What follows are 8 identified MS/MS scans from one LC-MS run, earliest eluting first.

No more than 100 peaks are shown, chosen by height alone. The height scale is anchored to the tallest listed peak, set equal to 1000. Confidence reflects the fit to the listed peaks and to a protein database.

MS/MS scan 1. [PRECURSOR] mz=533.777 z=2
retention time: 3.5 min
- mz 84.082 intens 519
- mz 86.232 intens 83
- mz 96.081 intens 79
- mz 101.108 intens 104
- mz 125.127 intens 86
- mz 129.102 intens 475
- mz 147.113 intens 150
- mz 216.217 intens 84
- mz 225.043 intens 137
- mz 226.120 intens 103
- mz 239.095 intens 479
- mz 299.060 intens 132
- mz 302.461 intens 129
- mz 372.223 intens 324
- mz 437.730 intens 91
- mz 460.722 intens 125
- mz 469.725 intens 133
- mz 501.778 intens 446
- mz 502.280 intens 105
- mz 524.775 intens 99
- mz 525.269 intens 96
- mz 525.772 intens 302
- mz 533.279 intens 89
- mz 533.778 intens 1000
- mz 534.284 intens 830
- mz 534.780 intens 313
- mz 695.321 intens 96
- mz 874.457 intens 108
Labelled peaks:
84.08,imm K-NH3
101.11,a1
129.10,y1-H2O
147.11,y1
372.22,y3
437.73,y8-CH4SO++
460.72,b8++
469.73,y8++
501.78,precursor-CH4SO++
502.28,precursor-CH4SO++ iso1
524.78,precursor-H2O++
525.27,precursor-NH3++
533.78,precursor++
534.28,precursor++ iso1
534.78,precursor++ iso2
695.32,b6
Possible peptides:
- KPGM[Oxidation]HQPQK [90%]
Monoisotopic mass: 1065.5389 Da | Cleavages seen: 3 of 8 | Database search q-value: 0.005 | Neutral mass: 1065.539 Da | Order not fixed by the main ion series: P2-Q6, P7-Q8

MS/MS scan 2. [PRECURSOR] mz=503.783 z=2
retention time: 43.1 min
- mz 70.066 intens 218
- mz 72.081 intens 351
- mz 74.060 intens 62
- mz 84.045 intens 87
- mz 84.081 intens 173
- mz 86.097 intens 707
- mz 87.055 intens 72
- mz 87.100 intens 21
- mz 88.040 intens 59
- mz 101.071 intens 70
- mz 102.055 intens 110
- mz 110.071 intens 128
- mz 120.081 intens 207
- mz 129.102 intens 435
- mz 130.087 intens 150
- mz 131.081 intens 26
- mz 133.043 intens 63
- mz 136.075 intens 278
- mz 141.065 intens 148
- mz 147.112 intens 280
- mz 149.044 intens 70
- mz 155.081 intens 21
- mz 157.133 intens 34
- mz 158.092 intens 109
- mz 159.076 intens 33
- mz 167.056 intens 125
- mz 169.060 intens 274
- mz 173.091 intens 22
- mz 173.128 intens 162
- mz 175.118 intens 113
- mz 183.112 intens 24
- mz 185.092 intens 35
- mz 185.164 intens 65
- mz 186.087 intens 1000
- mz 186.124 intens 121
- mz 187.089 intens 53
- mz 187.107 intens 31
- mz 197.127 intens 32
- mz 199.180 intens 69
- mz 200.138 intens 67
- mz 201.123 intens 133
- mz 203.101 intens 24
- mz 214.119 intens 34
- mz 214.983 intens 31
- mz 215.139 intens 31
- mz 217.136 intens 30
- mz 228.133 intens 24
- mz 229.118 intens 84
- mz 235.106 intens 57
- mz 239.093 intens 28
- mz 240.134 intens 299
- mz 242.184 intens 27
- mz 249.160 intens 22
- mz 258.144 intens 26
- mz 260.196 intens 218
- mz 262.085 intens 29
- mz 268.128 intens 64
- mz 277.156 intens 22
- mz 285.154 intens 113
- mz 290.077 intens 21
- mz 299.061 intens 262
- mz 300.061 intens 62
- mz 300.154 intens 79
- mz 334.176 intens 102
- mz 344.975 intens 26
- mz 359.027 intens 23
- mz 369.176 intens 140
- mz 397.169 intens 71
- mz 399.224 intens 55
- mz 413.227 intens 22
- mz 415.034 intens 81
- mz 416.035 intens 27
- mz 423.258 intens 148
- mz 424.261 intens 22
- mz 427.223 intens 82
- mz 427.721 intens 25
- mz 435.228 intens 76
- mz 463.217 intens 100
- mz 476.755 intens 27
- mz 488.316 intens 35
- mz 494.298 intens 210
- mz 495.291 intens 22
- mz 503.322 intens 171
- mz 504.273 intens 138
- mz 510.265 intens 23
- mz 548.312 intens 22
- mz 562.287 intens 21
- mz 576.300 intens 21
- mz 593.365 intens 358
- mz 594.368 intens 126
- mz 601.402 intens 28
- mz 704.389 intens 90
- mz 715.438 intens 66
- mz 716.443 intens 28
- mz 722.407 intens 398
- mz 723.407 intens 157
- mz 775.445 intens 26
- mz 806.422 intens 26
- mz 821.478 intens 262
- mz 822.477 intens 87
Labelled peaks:
72.08,imm V
84.05,imm E-H2O
84.08,imm K-NH3
86.10,imm L/I
87.06,imm N
87.10,imm L/I iso1
102.06,imm E
129.10,y1-H2O
130.09,y1-NH3
136.08,imm Y
147.11,y1
158.09,a2
169.06,b2-NH3
186.09,b2
186.12,internal NV-CO
187.09,b2 iso1
201.12,internal VE-CO
214.12,internal NV
229.12,internal VE
235.11,internal AY
242.18,y2-H2O
249.16,internal YL-CO
260.20,y2
268.13,b3-NH3
277.16,internal YL
285.15,b3
300.15,internal EVA
334.18,internal VAY
397.17,b4-NH3
399.22,internal VEVA
423.26,y3
424.26,y3 iso1
463.22,internal EVAY
494.30,y4
593.37,y5
594.37,y5 iso1
722.41,y6
723.41,y6 iso1
821.48,y7
822.48,y7 iso1
Possible peptides:
- ANVEVAYLK [99%]
Monoisotopic mass: 1005.5495 Da | Cleavages seen: 7 of 8 | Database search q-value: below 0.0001 | Neutral mass: 1005.551 Da | Order not fixed by the main ion series: A1-N2

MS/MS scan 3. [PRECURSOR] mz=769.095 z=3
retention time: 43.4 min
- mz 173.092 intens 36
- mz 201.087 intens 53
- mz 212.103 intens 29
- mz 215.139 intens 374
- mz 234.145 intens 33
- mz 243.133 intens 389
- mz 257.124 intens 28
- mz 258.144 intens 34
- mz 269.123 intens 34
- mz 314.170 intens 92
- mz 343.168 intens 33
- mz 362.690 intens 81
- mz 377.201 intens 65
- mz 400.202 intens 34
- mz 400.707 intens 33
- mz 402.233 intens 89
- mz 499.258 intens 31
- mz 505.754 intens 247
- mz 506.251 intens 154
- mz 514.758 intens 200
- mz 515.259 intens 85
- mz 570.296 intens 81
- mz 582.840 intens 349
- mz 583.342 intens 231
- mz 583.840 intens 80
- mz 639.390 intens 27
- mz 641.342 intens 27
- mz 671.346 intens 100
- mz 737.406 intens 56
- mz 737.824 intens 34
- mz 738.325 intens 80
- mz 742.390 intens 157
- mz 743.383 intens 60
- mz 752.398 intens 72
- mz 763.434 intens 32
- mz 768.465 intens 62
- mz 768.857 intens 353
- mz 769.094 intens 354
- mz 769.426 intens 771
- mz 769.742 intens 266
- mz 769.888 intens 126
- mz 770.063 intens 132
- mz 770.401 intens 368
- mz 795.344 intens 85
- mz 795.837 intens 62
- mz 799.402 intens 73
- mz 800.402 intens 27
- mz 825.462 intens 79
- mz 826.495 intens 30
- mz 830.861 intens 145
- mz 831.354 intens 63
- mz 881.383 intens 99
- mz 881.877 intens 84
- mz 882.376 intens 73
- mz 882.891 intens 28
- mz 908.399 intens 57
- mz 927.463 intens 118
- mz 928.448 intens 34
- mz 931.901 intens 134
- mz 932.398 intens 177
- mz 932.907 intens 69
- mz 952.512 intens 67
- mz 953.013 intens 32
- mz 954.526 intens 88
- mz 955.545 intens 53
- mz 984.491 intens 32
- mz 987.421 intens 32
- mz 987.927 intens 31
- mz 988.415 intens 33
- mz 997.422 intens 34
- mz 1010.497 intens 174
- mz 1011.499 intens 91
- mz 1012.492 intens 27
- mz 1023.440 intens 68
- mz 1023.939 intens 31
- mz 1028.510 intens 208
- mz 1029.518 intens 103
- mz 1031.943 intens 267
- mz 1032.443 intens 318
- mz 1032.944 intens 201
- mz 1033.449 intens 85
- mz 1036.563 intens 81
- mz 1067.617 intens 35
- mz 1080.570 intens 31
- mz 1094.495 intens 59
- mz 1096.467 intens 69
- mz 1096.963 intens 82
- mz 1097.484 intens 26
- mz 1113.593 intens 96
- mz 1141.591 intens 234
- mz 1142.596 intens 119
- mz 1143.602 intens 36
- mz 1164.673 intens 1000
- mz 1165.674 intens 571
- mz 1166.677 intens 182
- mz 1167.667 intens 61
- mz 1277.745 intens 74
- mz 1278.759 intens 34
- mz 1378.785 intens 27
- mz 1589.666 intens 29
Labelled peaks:
173.09,internal AT
215.14,internal TL
234.15,y2
243.13,internal IE
257.12,internal AGQ
343.17,b3
362.69,b8-H2O++
400.20,b9++
400.71,b9++ iso1
402.23,y4
499.26,b5
505.75,b11-H2O++
506.25,b11-H2O++ iso1
514.76,b11++
515.26,b11++ iso1
570.30,b6
582.84,y11++
583.34,y11++ iso1
583.84,y11++ iso2
639.39,y12++
671.35,b7
742.39,b8
769.09,precursor+++
769.43,precursor+++ iso1
799.40,b9
800.40,b9 iso1
927.46,b10
952.51,b19++
953.01,b19++ iso1
954.53,y9
1010.50,b11-H2O
1011.50,b11-H2O iso1
1028.51,b11
1029.52,b11 iso1
1036.56,b21++
1067.62,y10
1113.59,a12
1141.59,b12
1142.60,b12 iso1
1143.60,b12 iso2
1164.67,y11
1165.67,y11 iso1
1166.68,y11 iso2
1277.75,y12
1278.76,y12 iso1
1378.79,y13
Possible peptides:
- RADGVATAGQTLPIEGRPLPASK [99%]
Monoisotopic mass: 2304.2550 Da | Cleavages seen: 13 of 22 | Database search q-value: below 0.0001 | Neutral mass: 2304.263 Da | Order not fixed by the main ion series: R1-D3, G4-V5, E15-L19, P20-A21, S22-K23

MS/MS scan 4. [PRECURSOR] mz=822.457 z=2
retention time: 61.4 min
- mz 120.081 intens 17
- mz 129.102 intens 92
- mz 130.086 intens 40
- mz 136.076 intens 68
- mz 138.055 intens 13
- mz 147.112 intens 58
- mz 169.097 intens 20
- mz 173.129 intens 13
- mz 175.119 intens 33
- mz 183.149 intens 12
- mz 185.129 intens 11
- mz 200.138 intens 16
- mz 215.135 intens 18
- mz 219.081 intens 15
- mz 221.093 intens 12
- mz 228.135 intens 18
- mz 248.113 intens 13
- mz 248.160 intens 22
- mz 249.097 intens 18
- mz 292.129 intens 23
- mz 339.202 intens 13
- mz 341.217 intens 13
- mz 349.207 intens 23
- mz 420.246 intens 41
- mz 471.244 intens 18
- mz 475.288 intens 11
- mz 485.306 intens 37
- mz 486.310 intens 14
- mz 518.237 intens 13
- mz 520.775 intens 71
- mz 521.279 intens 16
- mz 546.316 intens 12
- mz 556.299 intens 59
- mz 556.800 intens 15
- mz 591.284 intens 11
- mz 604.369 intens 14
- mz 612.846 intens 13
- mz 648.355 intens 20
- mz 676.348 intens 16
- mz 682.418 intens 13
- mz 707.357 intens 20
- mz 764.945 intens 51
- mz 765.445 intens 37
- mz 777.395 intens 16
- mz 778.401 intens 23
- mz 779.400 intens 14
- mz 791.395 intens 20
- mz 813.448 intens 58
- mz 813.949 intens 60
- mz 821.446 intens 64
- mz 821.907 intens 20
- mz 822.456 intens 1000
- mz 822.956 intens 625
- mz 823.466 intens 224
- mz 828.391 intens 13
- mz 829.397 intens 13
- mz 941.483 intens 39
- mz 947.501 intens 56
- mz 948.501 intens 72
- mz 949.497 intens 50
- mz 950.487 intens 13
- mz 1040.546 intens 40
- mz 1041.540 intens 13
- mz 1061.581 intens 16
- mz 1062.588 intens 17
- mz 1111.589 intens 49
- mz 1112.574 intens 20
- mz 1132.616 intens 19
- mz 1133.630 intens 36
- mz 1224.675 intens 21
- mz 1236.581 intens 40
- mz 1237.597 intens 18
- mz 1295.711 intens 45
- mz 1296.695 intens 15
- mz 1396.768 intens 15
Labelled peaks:
129.10,y1-H2O
130.09,y1-NH3
147.11,y1
185.13,internal AL
248.16,y2
349.21,y3
420.25,y4
471.24,b9++
520.78,b10++
521.28,b10++ iso1
556.30,b11++
556.80,b11++ iso1
604.37,y6
612.85,b12++
648.36,b13++
764.95,y15++
765.45,y15++ iso1
813.45,precursor-H2O++
813.95,precursor-H2O++ iso1
822.46,precursor++
822.96,precursor++ iso1
828.39,b8
829.40,b8 iso1
941.48,b9
1040.55,b10
1041.54,b10 iso1
1111.59,b11
1224.68,b12
1295.71,b13
1396.77,b14
Possible peptides:
- DRQQAASALVALATTK [99%]
Monoisotopic mass: 1642.9002 Da | Cleavages seen: 9 of 15 | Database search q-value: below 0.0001 | Neutral mass: 1642.899 Da | Order not fixed by the main ion series: R2-A8
Probable co-eluting peptide: YGAAM[Oxidation]ALGIAC[Carbamidomethyl]AGTGLK, 2+, precursor 820.91. Ions: b2 221.09, b3 292.13, y5 475.29, y8 777.40, y10 947.50

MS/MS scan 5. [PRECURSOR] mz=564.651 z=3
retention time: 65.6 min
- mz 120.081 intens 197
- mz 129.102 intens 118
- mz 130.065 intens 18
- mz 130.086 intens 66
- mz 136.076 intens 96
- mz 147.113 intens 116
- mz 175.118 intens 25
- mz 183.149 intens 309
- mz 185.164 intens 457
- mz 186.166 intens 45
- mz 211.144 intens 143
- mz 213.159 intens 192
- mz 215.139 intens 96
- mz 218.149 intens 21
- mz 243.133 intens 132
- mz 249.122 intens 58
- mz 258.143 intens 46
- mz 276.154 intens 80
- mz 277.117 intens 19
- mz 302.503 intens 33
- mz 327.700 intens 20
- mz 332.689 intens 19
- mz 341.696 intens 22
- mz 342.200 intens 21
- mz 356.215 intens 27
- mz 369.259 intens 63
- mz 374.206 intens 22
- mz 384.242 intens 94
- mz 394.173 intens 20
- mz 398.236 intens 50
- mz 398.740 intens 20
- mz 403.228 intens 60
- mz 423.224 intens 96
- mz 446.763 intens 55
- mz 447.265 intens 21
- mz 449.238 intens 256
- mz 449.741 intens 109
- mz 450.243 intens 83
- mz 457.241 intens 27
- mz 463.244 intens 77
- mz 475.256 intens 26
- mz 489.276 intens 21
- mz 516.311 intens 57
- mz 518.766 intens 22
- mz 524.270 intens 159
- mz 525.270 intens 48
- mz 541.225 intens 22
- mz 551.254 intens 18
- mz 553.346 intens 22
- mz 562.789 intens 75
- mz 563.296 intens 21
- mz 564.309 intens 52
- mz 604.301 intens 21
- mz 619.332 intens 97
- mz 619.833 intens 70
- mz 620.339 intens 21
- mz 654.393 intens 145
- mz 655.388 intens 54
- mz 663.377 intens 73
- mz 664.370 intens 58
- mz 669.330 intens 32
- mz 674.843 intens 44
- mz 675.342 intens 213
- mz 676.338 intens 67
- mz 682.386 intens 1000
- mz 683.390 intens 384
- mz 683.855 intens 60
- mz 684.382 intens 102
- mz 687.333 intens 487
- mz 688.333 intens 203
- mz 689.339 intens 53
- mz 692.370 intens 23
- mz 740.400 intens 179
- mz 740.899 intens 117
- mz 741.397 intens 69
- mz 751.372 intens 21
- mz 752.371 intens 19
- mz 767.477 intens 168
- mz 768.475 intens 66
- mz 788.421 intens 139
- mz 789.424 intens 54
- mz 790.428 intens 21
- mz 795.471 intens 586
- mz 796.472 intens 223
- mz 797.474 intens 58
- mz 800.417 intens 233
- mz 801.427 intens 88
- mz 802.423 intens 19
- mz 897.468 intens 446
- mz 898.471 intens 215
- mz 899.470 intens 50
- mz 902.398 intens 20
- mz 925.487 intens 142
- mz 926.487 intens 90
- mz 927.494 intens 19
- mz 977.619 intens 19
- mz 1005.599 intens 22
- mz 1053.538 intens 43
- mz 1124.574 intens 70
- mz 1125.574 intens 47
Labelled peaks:
120.08,imm F
129.10,y1-H2O
130.09,y1-NH3
136.08,imm Y
147.11,y1
183.15,internal LP-CO
185.16,a2
186.17,a2 iso1
211.14,internal LP
213.16,b2
215.14,internal EL-CO
243.13,internal EL
249.12,internal TF
258.14,y2-H2O
276.15,y2
277.12,internal FE
332.69,b6-H2O++
341.70,b6++
369.26,b3
374.21,internal PIY
398.24,b7++
398.74,b7++ iso1
423.22,y3
446.76,b8++
447.27,b8++ iso1
449.24,y7++
449.74,y7++ iso1
450.24,y7++ iso2
475.26,internal PIYT
524.27,y4
525.27,internal IYTF
541.23,internal YTFE
553.35,b5
654.39,a6
664.37,b6-H2O
682.39,b6
683.39,b6 iso1
687.33,y5
688.33,y5 iso1
689.34,y5 iso2
740.40,y12++
740.90,y12++ iso1
741.40,y12++ iso2
767.48,a7
768.48,a7 iso1
795.47,b7
796.47,b7 iso1
797.47,b7 iso2
800.42,y6
801.43,y6 iso1
897.47,y7
898.47,y7 iso1
899.47,y7 iso2
1005.60,b9
Possible peptides:
- LVRPSELPIYTFEK [99%]
Monoisotopic mass: 1690.9294 Da | Cleavages seen: 11 of 13 | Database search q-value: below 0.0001 | Neutral mass: 1690.931 Da | Order not fixed by the main ion series: L1-V2, P4-S5
Probable co-eluting peptide: LVLEIAQHLGENTVR, 3+, precursor 564.65. Ions: y1 175.12, y4 489.28, y6 675.34, y7 788.42, y8 925.49, y9 1053.54, y10 1124.57

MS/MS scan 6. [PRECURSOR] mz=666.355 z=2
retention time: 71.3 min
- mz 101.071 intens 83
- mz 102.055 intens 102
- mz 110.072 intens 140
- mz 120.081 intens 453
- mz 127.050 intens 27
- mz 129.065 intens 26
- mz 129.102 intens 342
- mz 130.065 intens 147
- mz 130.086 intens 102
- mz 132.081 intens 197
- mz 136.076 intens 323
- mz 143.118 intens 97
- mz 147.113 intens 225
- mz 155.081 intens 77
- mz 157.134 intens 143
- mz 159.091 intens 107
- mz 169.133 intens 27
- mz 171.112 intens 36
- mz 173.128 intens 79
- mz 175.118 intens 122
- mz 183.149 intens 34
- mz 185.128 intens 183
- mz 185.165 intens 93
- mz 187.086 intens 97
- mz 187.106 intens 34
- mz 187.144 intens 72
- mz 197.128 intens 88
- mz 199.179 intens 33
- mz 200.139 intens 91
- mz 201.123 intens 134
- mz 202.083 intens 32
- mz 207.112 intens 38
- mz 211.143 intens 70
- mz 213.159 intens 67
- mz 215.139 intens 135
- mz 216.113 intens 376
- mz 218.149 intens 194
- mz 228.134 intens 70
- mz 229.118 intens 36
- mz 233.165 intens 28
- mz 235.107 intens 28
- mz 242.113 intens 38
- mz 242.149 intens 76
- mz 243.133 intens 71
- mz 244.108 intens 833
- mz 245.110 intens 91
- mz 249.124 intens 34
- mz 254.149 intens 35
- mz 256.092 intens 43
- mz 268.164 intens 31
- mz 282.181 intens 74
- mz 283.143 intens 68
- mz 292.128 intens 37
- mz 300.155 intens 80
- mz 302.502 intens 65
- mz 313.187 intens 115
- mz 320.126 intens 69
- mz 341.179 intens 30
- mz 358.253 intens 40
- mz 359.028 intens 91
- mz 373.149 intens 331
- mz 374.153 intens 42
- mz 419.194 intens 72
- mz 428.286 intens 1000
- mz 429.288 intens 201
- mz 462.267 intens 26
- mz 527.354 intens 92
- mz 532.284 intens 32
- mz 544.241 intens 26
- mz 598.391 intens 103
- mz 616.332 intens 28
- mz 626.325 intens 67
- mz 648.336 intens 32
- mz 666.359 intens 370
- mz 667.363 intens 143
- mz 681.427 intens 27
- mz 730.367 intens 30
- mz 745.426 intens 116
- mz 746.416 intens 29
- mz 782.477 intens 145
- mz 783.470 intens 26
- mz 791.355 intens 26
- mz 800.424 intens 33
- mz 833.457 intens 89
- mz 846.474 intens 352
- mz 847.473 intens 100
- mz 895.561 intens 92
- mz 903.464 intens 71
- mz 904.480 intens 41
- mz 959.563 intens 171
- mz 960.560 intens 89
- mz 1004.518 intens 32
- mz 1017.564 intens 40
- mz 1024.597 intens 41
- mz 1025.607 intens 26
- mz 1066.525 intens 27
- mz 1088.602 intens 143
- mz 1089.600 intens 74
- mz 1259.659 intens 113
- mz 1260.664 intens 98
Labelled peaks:
102.06,imm E
129.10,y1-H2O
130.09,y1-NH3
143.12,internal AV-CO
147.11,y1
157.13,internal LA-CO
159.09,imm W
169.13,internal VP-CO
171.11,internal AV
183.15,internal PL-CO
185.13,internal LA
187.14,internal IT-CO
197.13,internal VP
200.14,y2-H2O
201.12,y2-NH3
211.14,internal PL
215.14,internal IT
216.11,a2
218.15,y2
243.13,internal EI
244.11,b2
245.11,b2 iso1
268.16,internal AVP
282.18,internal PLA
320.13,internal TM[Oxidation]A
373.15,b3
374.15,b3 iso1
419.19,internal TM[Oxidation]AV
428.29,y4
429.29,y4 iso1
527.35,y5
598.39,y6
681.43,y7-CH4SO
745.43,y7
782.48,y8-CH4SO
846.47,y8
847.47,y8 iso1
895.56,y9-CH4SO
959.56,y9
960.56,y9 iso1
1024.60,y10-CH4SO
1025.61,y10-CH4SO iso1
1088.60,y10
1089.60,y10 iso1
Possible peptides:
- GWEITM[Oxidation]AVPLAK [99%]
Monoisotopic mass: 1330.6955 Da | Cleavages seen: 9 of 11 | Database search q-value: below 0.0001 | Neutral mass: 1330.695 Da | Order not fixed by the main ion series: G1-W2, P9-L10

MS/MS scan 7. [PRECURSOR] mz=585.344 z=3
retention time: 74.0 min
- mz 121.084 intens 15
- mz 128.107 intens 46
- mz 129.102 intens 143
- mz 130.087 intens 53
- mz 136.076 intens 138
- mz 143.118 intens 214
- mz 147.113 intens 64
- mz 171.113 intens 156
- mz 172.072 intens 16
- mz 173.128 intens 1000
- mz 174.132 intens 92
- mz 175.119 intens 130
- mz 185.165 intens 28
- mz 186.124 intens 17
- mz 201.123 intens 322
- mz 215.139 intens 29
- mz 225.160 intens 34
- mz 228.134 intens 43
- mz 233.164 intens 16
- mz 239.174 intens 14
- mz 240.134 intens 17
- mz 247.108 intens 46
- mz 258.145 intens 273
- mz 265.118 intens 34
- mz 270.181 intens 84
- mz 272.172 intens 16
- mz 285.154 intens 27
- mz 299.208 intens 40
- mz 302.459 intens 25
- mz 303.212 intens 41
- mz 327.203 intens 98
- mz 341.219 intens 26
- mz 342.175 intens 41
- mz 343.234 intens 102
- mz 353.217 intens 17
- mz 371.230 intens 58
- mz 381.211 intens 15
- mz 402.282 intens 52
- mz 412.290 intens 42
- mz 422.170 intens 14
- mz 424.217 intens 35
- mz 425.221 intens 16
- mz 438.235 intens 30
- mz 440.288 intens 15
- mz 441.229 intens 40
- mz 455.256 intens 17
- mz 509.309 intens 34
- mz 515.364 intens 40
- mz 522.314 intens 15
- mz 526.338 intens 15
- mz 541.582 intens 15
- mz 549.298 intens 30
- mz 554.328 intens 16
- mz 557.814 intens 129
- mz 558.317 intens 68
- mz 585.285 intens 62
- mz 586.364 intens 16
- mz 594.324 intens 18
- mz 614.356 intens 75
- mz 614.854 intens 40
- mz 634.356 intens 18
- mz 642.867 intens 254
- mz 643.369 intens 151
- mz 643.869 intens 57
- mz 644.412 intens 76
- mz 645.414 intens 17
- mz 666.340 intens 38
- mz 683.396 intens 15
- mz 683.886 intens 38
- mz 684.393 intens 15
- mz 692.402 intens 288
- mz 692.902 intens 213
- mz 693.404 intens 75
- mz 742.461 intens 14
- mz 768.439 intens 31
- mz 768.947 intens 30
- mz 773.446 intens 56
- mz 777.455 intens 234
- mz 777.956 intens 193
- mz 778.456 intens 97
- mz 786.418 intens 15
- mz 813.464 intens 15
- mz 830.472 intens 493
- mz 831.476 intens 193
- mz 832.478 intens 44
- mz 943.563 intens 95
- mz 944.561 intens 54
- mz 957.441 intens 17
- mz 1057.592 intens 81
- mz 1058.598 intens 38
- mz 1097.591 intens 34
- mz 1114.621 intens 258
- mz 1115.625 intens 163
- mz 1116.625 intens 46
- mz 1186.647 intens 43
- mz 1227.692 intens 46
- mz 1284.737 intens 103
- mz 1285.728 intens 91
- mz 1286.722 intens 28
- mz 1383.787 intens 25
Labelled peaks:
143.12,internal GI-CO
171.11,internal GI
172.07,internal GN
173.13,a2
174.13,a2 iso1
175.12,y1
201.12,b2
228.13,internal NI
240.13,b3-H2O
258.15,b3
270.18,internal VGI
285.15,internal LGN
303.21,y2
327.20,internal GIVG
342.18,internal GLGN
343.23,a4
353.22,b4-H2O
371.23,b4
402.28,y3
509.31,b6-H2O
515.36,y4
549.30,y10-NH3++
557.81,y10++
558.32,y10++ iso1
614.36,y11++
614.85,y11++ iso1
634.36,y12-NH3++
642.87,y12++
643.37,y12++ iso1
643.87,y12++ iso2
644.41,y5
645.41,y5 iso1
683.40,y13-H2O++
683.89,y13-NH3++
684.39,y13-NH3++ iso1
692.40,y13++
692.90,y13++ iso1
693.40,y13++ iso2
768.44,y15-H2O++
768.95,y15-H2O++ iso1
773.45,y6
777.46,y15++
777.96,y15++ iso1
778.46,y15++ iso2
830.47,y7
831.48,y7 iso1
832.48,y7 iso2
943.56,y8
944.56,y8 iso1
1057.59,y9
1058.60,y9 iso1
1097.59,y10-NH3
1114.62,y10
1115.63,y10 iso1
1116.63,y10 iso2
1227.69,y11
1284.74,y12
1383.79,y13
Possible peptides:
- TVGIVGLGNIGEEIVKR [99%]
Monoisotopic mass: 1753.0098 Da | Cleavages seen: 15 of 16 | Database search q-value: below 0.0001 | Neutral mass: 1753.010 Da | Order not fixed by the main ion series: T1-V2

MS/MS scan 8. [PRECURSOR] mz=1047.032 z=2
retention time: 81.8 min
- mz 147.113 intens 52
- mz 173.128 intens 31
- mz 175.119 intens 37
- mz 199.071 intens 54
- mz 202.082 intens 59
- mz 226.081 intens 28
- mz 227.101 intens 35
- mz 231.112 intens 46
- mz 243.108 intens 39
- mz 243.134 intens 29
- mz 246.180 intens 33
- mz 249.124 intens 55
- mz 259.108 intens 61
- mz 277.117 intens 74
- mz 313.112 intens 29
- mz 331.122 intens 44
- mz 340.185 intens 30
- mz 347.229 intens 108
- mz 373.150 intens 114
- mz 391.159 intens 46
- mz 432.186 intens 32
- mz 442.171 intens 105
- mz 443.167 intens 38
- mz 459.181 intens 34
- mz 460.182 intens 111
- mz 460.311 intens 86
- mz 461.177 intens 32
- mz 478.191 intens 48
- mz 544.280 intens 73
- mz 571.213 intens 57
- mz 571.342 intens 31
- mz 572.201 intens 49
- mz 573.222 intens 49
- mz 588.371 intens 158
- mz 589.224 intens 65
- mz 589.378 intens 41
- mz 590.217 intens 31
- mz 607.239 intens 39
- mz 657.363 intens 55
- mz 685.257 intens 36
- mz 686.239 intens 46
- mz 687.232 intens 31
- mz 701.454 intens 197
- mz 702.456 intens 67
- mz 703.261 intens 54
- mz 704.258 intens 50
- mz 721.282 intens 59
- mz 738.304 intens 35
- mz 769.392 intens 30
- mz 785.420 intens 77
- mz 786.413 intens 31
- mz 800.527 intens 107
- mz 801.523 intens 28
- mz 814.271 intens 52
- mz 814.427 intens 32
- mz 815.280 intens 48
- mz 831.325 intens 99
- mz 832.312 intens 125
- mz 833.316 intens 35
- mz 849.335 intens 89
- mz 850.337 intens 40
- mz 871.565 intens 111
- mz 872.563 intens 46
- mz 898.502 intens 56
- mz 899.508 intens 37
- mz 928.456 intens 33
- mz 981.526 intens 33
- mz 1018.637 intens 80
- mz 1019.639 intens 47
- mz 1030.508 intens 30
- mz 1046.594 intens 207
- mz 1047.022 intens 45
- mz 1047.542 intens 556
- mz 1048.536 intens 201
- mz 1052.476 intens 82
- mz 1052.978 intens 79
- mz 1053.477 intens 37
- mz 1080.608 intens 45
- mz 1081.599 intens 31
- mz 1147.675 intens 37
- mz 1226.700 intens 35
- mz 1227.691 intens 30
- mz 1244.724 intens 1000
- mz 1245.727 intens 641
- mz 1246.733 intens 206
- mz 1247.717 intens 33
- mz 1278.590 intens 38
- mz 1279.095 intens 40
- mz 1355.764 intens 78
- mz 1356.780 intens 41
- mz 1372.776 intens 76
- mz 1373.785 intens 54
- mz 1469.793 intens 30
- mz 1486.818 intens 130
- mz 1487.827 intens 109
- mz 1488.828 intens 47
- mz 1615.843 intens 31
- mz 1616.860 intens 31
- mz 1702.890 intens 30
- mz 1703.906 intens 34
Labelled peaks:
147.11,y1
202.08,internal NS
227.10,internal PE
243.11,internal NQ
246.18,y2
249.12,a2
259.11,b2-H2O
277.12,b2
313.11,internal NSE-H2O
331.12,internal NSE
347.23,y3
373.15,b3-H2O
391.16,b3
459.18,internal SENQ
460.18,b4-H2O
460.31,y4
478.19,b4
544.28,internal PEFAV
571.34,y5-NH3
588.37,y5
589.22,b5-H2O
589.38,y5 iso1
590.22,b5-NH3
607.24,b5
657.36,internal PEFAVI
701.45,y6
702.46,y6 iso1
703.26,b6-H2O
721.28,b6
800.53,y7
831.33,b7-H2O
832.31,b7-NH3
833.32,b7-NH3 iso1
849.34,b7
850.34,b7 iso1
871.57,y8
872.56,y8 iso1
1018.64,y9
1019.64,y9 iso1
1047.02,precursor++
1147.68,y10
1226.70,y11-H2O
1244.72,y11
1245.73,y11 iso1
1246.73,y11 iso2
1355.76,y12-NH3
1372.78,y12
1373.79,y12 iso1
1469.79,y13-NH3
1486.82,y13
1487.83,y13 iso1
1488.83,y13 iso2
1615.84,y14
1616.86,y14 iso1
1702.89,y15
1703.91,y15 iso1
Possible peptides:
- EFNSENQPEFAVIQLTVK [99%]
Monoisotopic mass: 2092.0477 Da | Cleavages seen: 16 of 17 | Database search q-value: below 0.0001 | Neutral mass: 2092.049 Da | Order not fixed by the main ion series: E1-F2

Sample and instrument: The sample was obtained from Nasonia vitripennis. The peptides result from digestion with trypsin. The mass spectrometer was Q Exactive HF.